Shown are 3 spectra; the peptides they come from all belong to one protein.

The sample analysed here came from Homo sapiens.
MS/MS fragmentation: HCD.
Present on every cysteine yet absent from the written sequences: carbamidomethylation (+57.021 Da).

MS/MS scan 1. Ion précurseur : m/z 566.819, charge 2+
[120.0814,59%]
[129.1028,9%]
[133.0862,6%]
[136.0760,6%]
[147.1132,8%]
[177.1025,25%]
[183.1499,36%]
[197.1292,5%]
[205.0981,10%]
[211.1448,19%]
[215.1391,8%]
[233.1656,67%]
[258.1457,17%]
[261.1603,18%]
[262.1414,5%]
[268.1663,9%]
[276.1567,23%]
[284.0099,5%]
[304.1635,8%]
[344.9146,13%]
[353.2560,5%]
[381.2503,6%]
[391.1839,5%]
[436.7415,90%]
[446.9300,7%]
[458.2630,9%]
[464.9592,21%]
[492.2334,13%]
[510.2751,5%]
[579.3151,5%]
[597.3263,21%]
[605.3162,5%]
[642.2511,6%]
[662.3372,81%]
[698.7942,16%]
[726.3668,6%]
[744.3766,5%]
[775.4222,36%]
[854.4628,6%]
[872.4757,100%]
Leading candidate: LFPLGLTDEK
Confidence in the match: 99%
Peak labels: 120.0814 imm F, 129.1028 y1-H2O, 147.1132 y1, 183.1499 int(PL-CO), 197.1292 int(LT-H2O), 211.1448 int(PL), 215.1391 int(LT), 233.1656 a2, 258.1457 y2-H2O, 261.1603 b2, 268.1663 int(PLG), 276.1567 y2, 381.2503 int(PLGL), 391.1839 y3, 436.7415 y8++, 492.2334 y4, 510.2751 y9++, 597.3263 int(PLGLTD), 605.3162 y5, 662.3372 y6, 775.4222 y7, 854.4628 y8-H2O, 872.4757 y8

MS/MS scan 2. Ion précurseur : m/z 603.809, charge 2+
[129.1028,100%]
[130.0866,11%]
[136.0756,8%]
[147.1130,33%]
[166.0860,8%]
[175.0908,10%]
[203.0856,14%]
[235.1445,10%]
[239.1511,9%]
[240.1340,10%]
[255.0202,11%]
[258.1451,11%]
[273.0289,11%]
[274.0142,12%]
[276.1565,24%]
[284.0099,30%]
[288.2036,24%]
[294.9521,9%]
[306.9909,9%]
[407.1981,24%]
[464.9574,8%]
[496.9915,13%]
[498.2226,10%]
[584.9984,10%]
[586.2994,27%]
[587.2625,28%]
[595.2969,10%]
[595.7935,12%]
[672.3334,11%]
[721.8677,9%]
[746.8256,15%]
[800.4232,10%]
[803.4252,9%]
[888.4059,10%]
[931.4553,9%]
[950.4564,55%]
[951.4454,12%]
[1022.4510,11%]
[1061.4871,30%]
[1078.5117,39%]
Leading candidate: KQDVESLMEK
Confidence in the match: 99%
Peak labels: 129.1028 y1-H2O, 130.0866 y1-NH3, 147.1130 y1, 239.1511 b2-H2O, 240.1340 b2-NH3, 258.1451 y2-H2O, 276.1565 y2, 407.1981 y3, 595.2969 precursor-NH3++, 595.7935 precursor-NH3++ isotope, 800.4232 b7, 931.4553 b8, 950.4564 y8, 1061.4871 y9-NH3, 1078.5117 y9

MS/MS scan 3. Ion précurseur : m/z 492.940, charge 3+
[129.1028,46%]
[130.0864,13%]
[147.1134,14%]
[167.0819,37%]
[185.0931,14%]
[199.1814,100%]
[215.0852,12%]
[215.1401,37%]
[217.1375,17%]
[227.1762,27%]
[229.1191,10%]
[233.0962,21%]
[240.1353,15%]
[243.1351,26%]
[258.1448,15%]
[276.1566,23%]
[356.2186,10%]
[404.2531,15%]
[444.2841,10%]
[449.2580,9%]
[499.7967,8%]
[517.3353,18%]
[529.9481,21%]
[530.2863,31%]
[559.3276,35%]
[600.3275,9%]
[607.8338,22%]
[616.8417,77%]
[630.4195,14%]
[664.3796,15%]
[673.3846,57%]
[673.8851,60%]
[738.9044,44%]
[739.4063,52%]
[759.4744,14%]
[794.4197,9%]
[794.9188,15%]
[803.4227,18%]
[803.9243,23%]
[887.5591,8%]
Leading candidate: MLDTEKELLKEK
Confidence in the match: 99%
Peak labels: 129.1028 y1-H2O, 130.0864 y1-NH3, 147.1134 y1, 217.1375 a2, 258.1448 y2-H2O, 276.1566 y2, 356.2186 int(ELL), 404.2531 y3, 444.2841 y7++, 449.2580 y11+++, 499.7967 y8-H2O++, 517.3353 y4, 559.3276 y9++, 607.8338 y10-H2O++, 616.8417 y10++, 630.4195 y5, 664.3796 y11-H2O++, 673.3846 y11++, 673.8851 y11++ isotope, 738.9044 precursor++, 739.4063 precursor++ isotope, 887.5591 y7

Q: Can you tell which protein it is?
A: Coiled-coil domain-containing protein 91 (CCDC91, Q7Z6B0).

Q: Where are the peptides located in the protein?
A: LFPLGLTDEK (102-111), KQDVESLMEK (156-165), MLDTEKELLKEK (261-272).

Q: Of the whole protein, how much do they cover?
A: Coverage 7% (32/441 residues).